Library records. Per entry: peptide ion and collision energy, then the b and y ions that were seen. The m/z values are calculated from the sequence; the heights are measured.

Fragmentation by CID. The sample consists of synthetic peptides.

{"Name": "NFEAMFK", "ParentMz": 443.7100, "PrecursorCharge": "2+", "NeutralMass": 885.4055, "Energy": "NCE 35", "ms2": [[147.113,2,"y(1)"],[262.119,31,"b(2)"],[294.181,9,"y(2)"],[313.154,1,"y(5)++"],[386.689,14,"y(6)++"],[391.161,9,"b(3)"],[425.222,7,"y(3)"],[462.198,2,"b(4)"],[496.259,23,"y(4)"],[593.239,4,"b(5)"],[625.301,100,"y(5)"],[740.307,3,"b(6)"],[772.370,6,"y(6)"]]}

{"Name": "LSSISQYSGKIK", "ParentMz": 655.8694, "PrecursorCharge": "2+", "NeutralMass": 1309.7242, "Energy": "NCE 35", "ms2": [[201.123,4,"b(2)"],[260.197,6,"y(2)"],[288.155,4,"b(3)"],[348.208,1,"y(6)++"],[388.292,3,"y(3)"],[401.239,2,"b(4)"],[412.237,1,"y(7)++"],[445.313,10,"y(4)"],[455.753,15,"y(8)++"],[488.271,1,"b(5)"],[512.295,15,"y(9)++"],[526.275,1,"b(10)++"],[532.345,23,"y(5)"],[555.811,66,"y(10)++"],[582.817,3,"b(11)++"],[599.327,57,"y(11)++"],[616.330,4,"b(6)"],[695.409,38,"y(6)"],[779.393,2,"b(7)"],[823.467,20,"y(7)"],[866.425,1,"b(8)"],[910.499,100,"y(8)"],[923.447,2,"b(9)"],[1023.583,12,"y(9)"],[1051.542,8,"b(10)"],[1110.615,15,"y(10)"],[1164.626,16,"b(11)"],[1197.647,2,"y(11)"]]}

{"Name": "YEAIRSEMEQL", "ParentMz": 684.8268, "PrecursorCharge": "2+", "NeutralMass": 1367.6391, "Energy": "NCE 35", "ms2": [[260.160,7,"y(2)"],[293.113,19,"b(2)"],[317.171,3,"b(5)++"],[364.150,11,"b(3)"],[389.203,6,"y(3)"],[425.209,22,"b(7)++"],[477.234,3,"b(4)"],[490.729,4,"b(8)++"],[503.255,9,"y(8)++"],[520.244,13,"y(4)"],[555.250,32,"b(9)++"],[603.295,10,"y(10)++"],[619.280,100,"b(10)++"],[633.336,20,"b(5)"],[649.286,29,"y(5)"],[720.367,1,"b(6)"],[736.318,9,"y(6)"],[849.410,17,"b(7)"],[892.419,16,"y(7)"],[980.451,26,"b(8)"],[1005.503,5,"y(8)"],[1076.541,14,"y(9)"],[1109.493,23,"b(9)"],[1237.552,4,"b(10)"]]}

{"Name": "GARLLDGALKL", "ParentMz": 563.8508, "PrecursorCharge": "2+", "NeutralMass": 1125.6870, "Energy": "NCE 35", "ms2": [[251.173,1,"y(5)++"],[256.171,1,"b(5)++"],[260.197,13,"y(2)"],[285.167,1,"b(3)"],[308.687,1,"y(6)++"],[342.195,1,"b(7)++"],[365.229,1,"y(7)++"],[373.281,3,"y(3)"],[377.714,1,"b(8)++"],[398.251,1,"b(4)"],[421.771,1,"y(8)++"],[434.256,1,"b(9)++"],[444.318,1,"y(4)"],[498.303,4,"b(10)++"],[499.821,1,"y(9)++"],[501.340,30,"y(5)"],[511.335,4,"b(5)"],[535.340,1,"y(10)++"],[616.366,2,"y(6)"],[626.362,48,"b(6)"],[683.383,2,"b(7)"],[729.451,1,"y(7)"],[754.421,23,"b(8)"],[842.535,1,"y(8)"],[867.505,100,"b(9)"],[995.600,3,"b(10)"],[998.636,1,"y(9)"]]}

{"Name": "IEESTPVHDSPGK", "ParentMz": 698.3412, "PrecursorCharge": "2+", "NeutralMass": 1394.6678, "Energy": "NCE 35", "ms2": [[204.134,1,"y(2)"],[243.134,12,"b(2)"],[301.187,10,"y(3)"],[370.190,3,"y(7)++"],[372.177,8,"b(3)"],[388.219,17,"y(4)"],[418.717,3,"y(8)++"],[447.222,1,"b(8)++"],[459.209,2,"b(4)"],[469.241,2,"y(9)++"],[503.246,12,"y(5)"],[512.757,3,"y(10)++"],[548.251,1,"b(10)++"],[560.256,5,"b(5)"],[577.278,42,"y(11)++"],[596.778,1,"b(11)++"],[625.288,2,"b(12)++"],[640.305,15,"y(6)"],[641.799,16,"y(12)++"],[739.373,5,"y(7)"],[756.377,1,"b(7)"],[836.426,100,"y(8)"],[893.436,9,"b(8)"],[937.474,17,"y(9)"],[1008.463,22,"b(9)"],[1024.506,24,"y(10)"],[1095.495,13,"b(10)"],[1153.548,22,"y(11)"],[1192.548,1,"b(11)"],[1249.570,3,"b(12)"],[1282.591,2,"y(12)"]]}

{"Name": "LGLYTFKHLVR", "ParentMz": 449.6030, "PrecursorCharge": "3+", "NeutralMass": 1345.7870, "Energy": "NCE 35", "ms2": [[171.113,6,"b(2)"],[175.119,2,"y(1)"],[194.139,1,"y(3)++"],[262.669,9,"y(4)++"],[274.187,3,"y(2)"],[284.197,5,"b(3)"],[326.716,2,"y(5)++"],[387.271,12,"y(3)"],[400.250,5,"y(6)++"],[412.239,17,"b(7)++"],[480.769,2,"b(8)++"],[524.330,16,"y(4)"],[532.306,48,"y(8)++"],[537.311,4,"b(9)++"],[548.308,1,"b(5)"],[588.848,41,"y(9)++"],[617.359,100,"y(10)++"],[652.425,11,"y(5)"],[695.376,1,"b(6)"],[799.494,2,"y(6)"],[823.471,1,"b(7)"],[900.541,1,"y(7)"],[960.530,1,"b(8)"],[1172.683,1,"b(10)"]]}

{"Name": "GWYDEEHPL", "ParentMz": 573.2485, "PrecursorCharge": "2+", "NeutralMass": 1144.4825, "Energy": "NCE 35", "ms2": [[229.155,5,"y(2)"],[244.108,51,"b(2)"],[248.132,1,"y(4)++"],[366.214,10,"y(3)"],[370.167,1,"y(6)++"],[407.171,14,"b(3)"],[451.698,11,"y(7)++"],[459.175,1,"b(7)++"],[495.256,16,"y(4)"],[507.701,3,"b(8)++"],[522.198,8,"b(4)"],[544.738,4,"y(8)++"],[624.299,13,"y(5)"],[651.241,7,"b(5)"],[739.326,53,"y(6)"],[780.284,7,"b(6)"],[902.389,100,"y(7)"],[917.342,6,"b(7)"],[1014.395,1,"b(8)"]]}

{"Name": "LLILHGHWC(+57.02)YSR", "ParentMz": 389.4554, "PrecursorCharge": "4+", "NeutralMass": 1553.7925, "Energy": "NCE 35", "ms2": [[175.119,1,"y(1)"],[213.111,1,"y(3)++"],[227.175,7,"b(2)"],[262.151,1,"y(2)"],[262.166,1,"b(7)+++"],[293.126,1,"y(4)++"],[295.705,1,"b(5)++"],[322.473,1,"y(7)+++"],[324.192,1,"b(8)+++"],[324.216,1,"b(6)++"],[340.259,1,"b(3)"],[368.159,11,"y(8)+++"],[377.536,10,"b(9)+++"],[405.854,5,"y(9)+++"],[425.214,5,"y(3)"],[431.890,1,"b(10)+++"],[443.549,98,"y(10)+++"],[453.344,2,"b(4)"],[454.695,1,"y(6)++"],[460.901,1,"b(11)+++"],[481.243,100,"y(11)+++"],[483.206,8,"y(7)++"],[485.785,1,"b(8)++"],[551.735,10,"y(8)++"],[565.800,1,"b(9)++"],[585.245,1,"y(4)"],[608.277,10,"y(9)++"],[664.819,1,"y(10)++"],[771.324,1,"y(5)"],[908.383,1,"y(6)"],[970.562,1,"b(8)"]]}

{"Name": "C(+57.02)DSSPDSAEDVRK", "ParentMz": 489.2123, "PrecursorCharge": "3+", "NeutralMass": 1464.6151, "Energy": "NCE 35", "ms2": [[147.113,1,"y(1)"],[152.111,1,"y(2)++"],[201.645,4,"y(3)++"],[259.158,7,"y(4)++"],[276.065,20,"b(2)"],[303.214,2,"y(2)"],[323.680,4,"y(5)++"],[359.198,4,"y(6)++"],[363.097,7,"b(3)"],[402.714,44,"y(7)++"],[450.129,6,"b(4)"],[460.228,7,"y(8)++"],[508.754,100,"y(9)++"],[517.309,9,"y(4)"],[547.182,1,"b(5)"],[552.270,27,"y(10)++"],[595.786,97,"y(11)++"],[646.352,14,"y(5)"],[653.299,28,"y(12)++"],[660.262,6,"b(12)++"],[662.209,7,"b(6)"],[717.389,3,"y(6)"],[749.241,2,"b(7)"],[804.421,5,"y(7)"],[820.278,1,"b(8)"],[919.448,1,"y(8)"],[949.320,1,"b(9)"],[1016.501,1,"y(9)"],[1064.347,1,"b(10)"],[1163.416,1,"b(11)"]]}

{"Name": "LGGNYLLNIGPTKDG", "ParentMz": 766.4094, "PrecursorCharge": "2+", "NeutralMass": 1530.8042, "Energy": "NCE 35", "ms2": [[228.134,1,"b(3)"],[319.161,7,"y(3)"],[342.177,4,"b(4)"],[344.187,1,"y(7)++"],[401.209,1,"y(8)++"],[420.209,3,"y(4)"],[505.241,8,"b(5)"],[514.293,1,"y(10)++"],[517.262,39,"y(5)"],[574.283,100,"y(6)"],[595.824,1,"y(11)++"],[618.325,13,"b(6)"],[652.846,2,"y(12)++"],[671.380,2,"b(13)++"],[681.357,7,"y(13)++"],[687.367,32,"y(7)"],[709.867,5,"y(14)++"],[728.893,55,"b(14)++"],[731.409,13,"b(7)"],[801.410,66,"y(8)"],[845.452,9,"b(8)"],[914.494,65,"y(9)"],[958.536,39,"b(9)"],[1015.557,18,"b(10)"],[1027.578,46,"y(10)"],[1112.610,1,"b(11)"],[1190.642,12,"y(11)"],[1213.658,8,"b(12)"],[1304.684,1,"y(12)"],[1341.753,1,"b(13)"],[1361.706,2,"y(13)"],[1418.727,2,"y(14)"]]}